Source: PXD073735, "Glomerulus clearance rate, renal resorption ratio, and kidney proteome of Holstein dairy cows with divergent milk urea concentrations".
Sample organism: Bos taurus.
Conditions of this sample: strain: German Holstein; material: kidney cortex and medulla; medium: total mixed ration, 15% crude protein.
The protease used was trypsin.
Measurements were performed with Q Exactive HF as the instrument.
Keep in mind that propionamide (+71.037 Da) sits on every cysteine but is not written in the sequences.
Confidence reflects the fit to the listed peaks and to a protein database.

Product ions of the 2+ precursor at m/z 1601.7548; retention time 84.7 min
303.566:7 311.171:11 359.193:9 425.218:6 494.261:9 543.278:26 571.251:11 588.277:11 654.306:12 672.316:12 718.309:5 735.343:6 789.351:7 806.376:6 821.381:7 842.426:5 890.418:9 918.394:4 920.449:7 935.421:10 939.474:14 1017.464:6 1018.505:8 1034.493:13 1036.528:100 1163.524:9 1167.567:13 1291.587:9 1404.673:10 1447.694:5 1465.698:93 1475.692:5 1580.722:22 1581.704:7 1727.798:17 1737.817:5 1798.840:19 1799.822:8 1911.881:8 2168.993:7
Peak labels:
* 359.193 = y3
* 543.278 = y5
* 672.316 = y6
* 842.426 = y8
* 939.474 = y9
* 1036.528 = y10
* 1167.567 = y11
* 1465.698 = y14
* 1580.722 = y15
* 1727.798 = y16
* 1798.840 = y17
* 1911.881 = y18
* 2168.993 = y20
* 311.171 = b3
* 425.218 = b4
* 588.277 = b5
* 735.343 = b6
* 806.376 = b7
* 935.421 = b8
* 1034.493 = b9
* 1163.524 = b10
* 1291.587 = b11
* 1404.673 = b12
* 1475.692 = b13
* 1737.817 = b15
* 654.306 = y6-H2O
* 1018.505 = y10-H2O
* 1447.694 = y14-H2O
* 571.251 = b5-NH3
* 718.309 = b6-NH3
* 789.351 = b7-NH3
* 918.394 = b8-NH3
* 1017.464 = b9-NH3
* 494.261 = internal PPGIE
Match: NPVNYFAEVEQLAFDPSNMPPGIEPSPDK - 0.99
Modifications: none | Molecular formula: C144H212N34O47S | Mass error: -0.4 ppm | Explained intensity: 92% | Cleavages seen: 20 of 28 | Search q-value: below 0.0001